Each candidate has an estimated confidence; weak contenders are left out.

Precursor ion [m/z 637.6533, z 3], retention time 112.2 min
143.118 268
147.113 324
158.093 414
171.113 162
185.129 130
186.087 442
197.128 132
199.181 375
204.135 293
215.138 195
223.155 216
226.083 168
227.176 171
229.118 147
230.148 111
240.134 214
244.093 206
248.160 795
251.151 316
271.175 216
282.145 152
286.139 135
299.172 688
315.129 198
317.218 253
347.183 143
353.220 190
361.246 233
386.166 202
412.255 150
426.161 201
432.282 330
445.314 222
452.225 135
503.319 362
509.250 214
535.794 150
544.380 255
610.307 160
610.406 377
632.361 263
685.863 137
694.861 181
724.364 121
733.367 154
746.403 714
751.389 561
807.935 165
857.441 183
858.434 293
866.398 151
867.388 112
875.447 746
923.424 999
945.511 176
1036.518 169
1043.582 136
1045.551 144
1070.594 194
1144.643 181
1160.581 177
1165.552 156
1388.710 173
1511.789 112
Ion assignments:
mz,ion
147.113,y1 +K
248.160,y2 +T
361.246,y3 +I
432.282,y4 +A
503.319,y5 +A
632.361,y6 +E
746.403,y7 +N
875.447,y8 +E
1045.551,y10 +GL
1160.581,y11 +D
251.151,b2 +HI
452.225,b4 +NS
509.250,b5 +G
866.398,b8 +ELD
923.424,b9 +G
1165.552,b11 +LE
230.148,y2-H2O
857.441,y8-H2O
347.183,b3-H2O
733.367,b7-H2O
223.155,a2
143.118,int(GL-CO)
171.113,int(GL)
185.129,int(AI)
197.128,int(IT-H2O)
215.138,int(IT)
226.083,int(EN-H2O)
229.118,int(LD)
244.093,int(EN)
286.139,int(LDG)
315.129,int(NEA)
386.166,int(NEAA)
Candidate: HINSGELDGLENEAAITK
Confidence: 0.99
Next best: n/a
Formula: C80H131N23O31
Explained intensity: 54%
Bond coverage: 14 of 17
Protein: Leucine--tRNA ligase (leuS, P67512)
Location: 376-393
Order not shown by the fragments: H1-I2, N3-S4, E6-L7
Probable co-eluting peptide: NALIIEDTGDNNVVKIGK (3+), giving b2 186.087, y2 204.135, b3 299.172, y3 317.218, b4 412.255, y4 445.314, y5 544.380, y10 1043.582, y13 1388.710

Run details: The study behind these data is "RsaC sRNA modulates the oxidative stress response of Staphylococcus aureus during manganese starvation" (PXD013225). Source organism: Staphylococcus aureus. The sample: material: cytoplasmic proteins; method: label-free nanoLC-MS/MS. The protein sample was treated with trypsin for digestion.